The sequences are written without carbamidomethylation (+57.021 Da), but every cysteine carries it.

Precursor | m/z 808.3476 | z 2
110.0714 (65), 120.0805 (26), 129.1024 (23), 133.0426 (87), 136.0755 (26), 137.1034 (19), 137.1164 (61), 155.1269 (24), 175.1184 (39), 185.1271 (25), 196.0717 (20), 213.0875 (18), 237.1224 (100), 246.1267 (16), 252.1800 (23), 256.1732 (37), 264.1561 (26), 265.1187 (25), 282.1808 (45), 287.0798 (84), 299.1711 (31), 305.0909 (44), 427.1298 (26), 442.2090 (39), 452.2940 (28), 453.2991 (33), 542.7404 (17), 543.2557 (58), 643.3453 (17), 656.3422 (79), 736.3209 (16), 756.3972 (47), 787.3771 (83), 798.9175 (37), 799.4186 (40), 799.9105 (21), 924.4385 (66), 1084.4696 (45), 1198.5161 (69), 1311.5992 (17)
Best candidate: GSCLNCHMLTCPR[Label:13C(6)15N(4)] (secure)
Elemental formula: C56[13C]6H104N18[15N]4O20S4
Theoretical neutral mass: 1614.6763 Da
Precursor error: +2.7 ppm
Matched intensity: 52%
Taxon: Homo sapiens
Neutral mass: 1614.681 Da
Order not fixed by the main ion series: G1-S2
Peak annotations:
immonium H: 110.0714
immonium C(cam): 133.0426
y1: 185.1271
y2: 282.1808
b3-H2O: 287.0798
b3: 305.0909
y3: 442.2090
y8^2: 542.7404
y4: 543.2557
y5: 656.3422
y11^2: 736.3209
y6: 787.3771
y7: 924.4385
y8: 1084.4696
y9: 1198.5161
y10: 1311.5992

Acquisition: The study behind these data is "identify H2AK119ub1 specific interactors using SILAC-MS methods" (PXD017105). The sample material stems from Homo sapiens. Experimental condition: strain: HEK293T; material: nuclear extract pull-down; extract: mononucleosome pull-down, in-gel digest; bait: H2AK119ub1 mononucleosome and unmodified H2A mononucleosome mixed. Proteins were subjected to digestion with trypsin. Spectra from Q Exactive, fragmentation method HCD.